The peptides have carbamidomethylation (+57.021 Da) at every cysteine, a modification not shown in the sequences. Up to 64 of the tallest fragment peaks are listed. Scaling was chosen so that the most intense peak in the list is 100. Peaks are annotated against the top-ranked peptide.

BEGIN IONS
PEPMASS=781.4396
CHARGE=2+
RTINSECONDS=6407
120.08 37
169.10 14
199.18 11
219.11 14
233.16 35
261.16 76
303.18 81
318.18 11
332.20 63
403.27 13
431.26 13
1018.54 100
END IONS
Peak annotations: 303.18 is y2; 1018.54 is y9; 261.16 is b2; 332.20 is b3; 431.26 is b4; 233.16 is a2; 403.27 is a4; 169.10 is int(PA); 219.11 is int(FA); 318.18 is int(FAV); 120.08 is imm(F)
Peptide: LFAVLPAVVAYDQR (highly likely)
Calculated mass: 1560.8664 Da
Mass error: -1.1 ppm
Explained intensity: 98%
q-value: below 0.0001
Neutral mass: 1560.865 Da
Residues whose order the peaks leave open: L1-F2, P6-D12, Q13-R14

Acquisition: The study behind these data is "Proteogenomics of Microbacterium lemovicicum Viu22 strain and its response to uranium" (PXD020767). Source organism: Microbacterium sp. LEw-1055. Experimental condition: strain: Viu22. The protein sample was treated with trypsin for digestion. Measurements were performed with Q Exactive HF as the instrument.